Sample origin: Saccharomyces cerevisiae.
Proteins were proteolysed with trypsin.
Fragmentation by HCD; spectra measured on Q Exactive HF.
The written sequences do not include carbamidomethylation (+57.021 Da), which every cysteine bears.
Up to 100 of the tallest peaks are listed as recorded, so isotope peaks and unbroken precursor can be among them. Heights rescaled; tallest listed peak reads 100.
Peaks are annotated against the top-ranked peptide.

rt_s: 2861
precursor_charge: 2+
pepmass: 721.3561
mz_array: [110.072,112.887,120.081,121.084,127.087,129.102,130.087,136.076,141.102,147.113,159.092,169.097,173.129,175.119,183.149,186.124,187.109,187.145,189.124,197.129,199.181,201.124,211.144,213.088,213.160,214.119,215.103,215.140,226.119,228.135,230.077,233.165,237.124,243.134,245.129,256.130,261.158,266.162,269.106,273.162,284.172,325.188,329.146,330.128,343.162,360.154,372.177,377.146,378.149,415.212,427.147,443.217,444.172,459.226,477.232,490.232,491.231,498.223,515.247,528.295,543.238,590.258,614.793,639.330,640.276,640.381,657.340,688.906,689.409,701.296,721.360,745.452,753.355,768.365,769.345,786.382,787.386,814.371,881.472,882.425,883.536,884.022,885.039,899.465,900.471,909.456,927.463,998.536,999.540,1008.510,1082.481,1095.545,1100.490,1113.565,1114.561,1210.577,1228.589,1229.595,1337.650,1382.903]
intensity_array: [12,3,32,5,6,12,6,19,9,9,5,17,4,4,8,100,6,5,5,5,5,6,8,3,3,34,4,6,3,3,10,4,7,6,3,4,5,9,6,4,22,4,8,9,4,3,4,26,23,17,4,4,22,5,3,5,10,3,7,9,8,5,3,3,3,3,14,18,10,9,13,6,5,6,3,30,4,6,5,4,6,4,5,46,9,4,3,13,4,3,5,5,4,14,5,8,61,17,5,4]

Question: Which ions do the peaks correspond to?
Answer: [(186.124, "a2"), (1228.589, "y10"), (899.465, "y7"), (214.119, "b2"), (786.382, "y6"), (284.172, "y2"), (444.172, "b4"), (415.212, "y3"), (1229.595, "y10 M+1"), (1113.565, "y9"), (657.340, "y5"), (998.536, "y8"), (129.102, "y1-H2O"), (110.072, "immonium H"), (147.113, "y1"), (528.295, "y4"), (266.162, "y2-H2O"), (330.128, "int(VDD)"), (900.471, "y7 M+1"), (543.238, "b5"), (1210.577, "y10-H2O"), (329.146, "b3"), (515.247, "a5"), (768.365, "y6-H2O"), (243.134, "int(IE)"), (215.140, "int(IE-CO)"), (269.106, "int(MH)"), (130.087, "y1-NH3"), (187.109, "int(VD-CO)"), (1114.561, "y9 M+1"), (1095.545, "y9-H2O"), (787.386, "y6 M+1"), (372.177, "int(IEE)"), (443.217, "int(DDVI)"), (215.103, "int(VD)"), (427.147, "b4-NH3"), (999.540, "y8 M+1"), (639.330, "y5-H2O"), (614.793, "y10++"), (213.160, "int(VI)")]

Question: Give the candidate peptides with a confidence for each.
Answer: NVDDVIEEIMHK
Confidence: very high

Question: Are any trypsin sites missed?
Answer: Zero.

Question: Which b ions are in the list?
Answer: b2, b3, b4 and b5.

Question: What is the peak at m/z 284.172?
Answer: The identity of the m/z 284.172 peak is y2: the last 2 residues (HK), charge 1+.